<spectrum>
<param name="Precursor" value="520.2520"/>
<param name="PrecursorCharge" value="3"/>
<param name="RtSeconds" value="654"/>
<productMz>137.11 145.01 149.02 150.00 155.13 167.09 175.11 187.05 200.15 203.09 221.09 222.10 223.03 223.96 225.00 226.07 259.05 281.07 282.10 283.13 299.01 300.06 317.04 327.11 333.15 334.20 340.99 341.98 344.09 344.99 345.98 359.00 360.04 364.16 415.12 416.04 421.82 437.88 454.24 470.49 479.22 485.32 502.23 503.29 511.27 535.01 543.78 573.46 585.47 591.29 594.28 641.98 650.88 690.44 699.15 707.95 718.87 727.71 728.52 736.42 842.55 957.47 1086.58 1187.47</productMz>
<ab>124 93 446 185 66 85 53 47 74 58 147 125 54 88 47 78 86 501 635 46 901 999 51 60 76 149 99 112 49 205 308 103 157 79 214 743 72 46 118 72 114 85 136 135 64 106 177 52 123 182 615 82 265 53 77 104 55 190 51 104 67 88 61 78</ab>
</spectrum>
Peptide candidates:
#1 SGNLTEDDK[+8.0142]HNNAK[+8.0142] | 99%
PTMs: a heavy SILAC label on K9 and a heavy SILAC label on K14
Formula: C49[13C]12H99N17[15N]4O26
Error: -0.8 ppm
Bond coverage: 12 of 13
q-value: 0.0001
Protein's organism: Homo sapiens
Order taken from the database: none
Peak assignments:
mz,ion
594.28,y10²⁺
650.88,y11²⁺
591.29,y5
543.78,y9²⁺
137.11,y1-H2O
454.24,y4
479.22,y8²⁺
736.42,y13²⁺
707.95,y12²⁺
359.00,b7²⁺
145.01,b2
957.47,y8
259.05,b3
641.98,y11-H2O²⁺
364.16,y6²⁺
1187.47,y10
226.07,y2
421.82,y7²⁺
842.55,y7
155.13,y1
1086.58,y9

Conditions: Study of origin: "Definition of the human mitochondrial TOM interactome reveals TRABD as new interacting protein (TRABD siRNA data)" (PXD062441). The biological material was derived from Homo sapiens. Experimental condition: strain: HEK293 Flp-In T-REx; material: whole cell lysate; medium: SILAC DMEM high glucose with 10% dialyzed FBS; time: 72 h after siRNA transfection; silac mix: TRABD siRNA versus non-targeting siRNA. Proteins were digested with trypsin. MS2 spectra: HCD, acquired on Orbitrap Ascend. Low-resolution MS/MS; allow 0.5 m/z on fragment masses.